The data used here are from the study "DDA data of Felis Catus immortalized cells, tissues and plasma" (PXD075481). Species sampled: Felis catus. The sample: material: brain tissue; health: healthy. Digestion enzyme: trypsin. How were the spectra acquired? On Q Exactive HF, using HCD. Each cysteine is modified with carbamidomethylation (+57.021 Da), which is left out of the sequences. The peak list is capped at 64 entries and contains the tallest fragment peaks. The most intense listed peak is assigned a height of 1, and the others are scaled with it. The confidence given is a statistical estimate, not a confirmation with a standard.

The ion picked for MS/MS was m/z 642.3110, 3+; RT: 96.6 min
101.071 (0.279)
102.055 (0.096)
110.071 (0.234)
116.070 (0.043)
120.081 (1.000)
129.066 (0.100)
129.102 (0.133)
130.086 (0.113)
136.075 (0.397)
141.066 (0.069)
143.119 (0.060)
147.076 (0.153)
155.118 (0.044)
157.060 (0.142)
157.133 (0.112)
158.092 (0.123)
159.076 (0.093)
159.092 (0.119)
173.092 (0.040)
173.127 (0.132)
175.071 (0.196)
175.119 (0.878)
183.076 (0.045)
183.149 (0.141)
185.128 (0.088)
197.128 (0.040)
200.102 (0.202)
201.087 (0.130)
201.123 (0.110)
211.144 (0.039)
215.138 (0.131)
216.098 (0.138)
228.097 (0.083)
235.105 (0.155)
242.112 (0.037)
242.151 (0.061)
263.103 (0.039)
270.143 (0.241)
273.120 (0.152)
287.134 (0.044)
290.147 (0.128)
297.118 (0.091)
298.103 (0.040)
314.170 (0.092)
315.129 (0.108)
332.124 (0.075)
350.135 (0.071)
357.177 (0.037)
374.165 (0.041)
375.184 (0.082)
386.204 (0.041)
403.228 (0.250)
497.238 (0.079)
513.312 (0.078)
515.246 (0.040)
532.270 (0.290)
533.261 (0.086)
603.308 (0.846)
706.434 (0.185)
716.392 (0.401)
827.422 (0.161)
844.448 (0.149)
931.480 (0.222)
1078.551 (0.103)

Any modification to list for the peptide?
No modification to report.

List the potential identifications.
* SSLSSAQADFSQLAELDR (confidence 99%)

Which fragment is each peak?
101.07 (immonium Q) | 102.06 (immonium E) | 120.08 (immonium F) | 141.07 (int SA-H2O) | 147.08 (a2) | 157.06 (b2-H2O) | 157.13 (int LA-CO) | 158.09 (y1-NH3) | 159.08 (int SA) | 173.09 (int AE-CO) | 173.13 (int SL-CO) | 175.07 (b2) | 175.12 (y1) | 183.08 (int AE-H2O) | 185.13 (int LA) | 200.10 (int AQ) | 201.09 (int AE) | 201.12 (int SL) | 216.10 (int SQ) | 235.11 (int FS) | 242.15 (int QL) | 263.10 (int DF) | 270.14 (b3-H2O) | 273.12 (y2-NH3) | 287.13 (int SAQ) | 290.15 (y2) | 314.17 (int LAE) | 315.13 (int QAD) | 332.12 (int DFS-H2O) | 350.14 (int DFS) | 357.18 (b4-H2O) | 374.17 (int SSAQ) | 375.18 (b4) | 386.20 (y3-NH3) | 403.23 (y3) | 515.25 (b6-H2O) | 532.27 (y4) | 533.26 (b6) | 603.31 (y5) | 716.39 (y6) | 827.42 (y7-NH3) | 844.45 (y7) | 931.48 (y8) | 1078.55 (y9)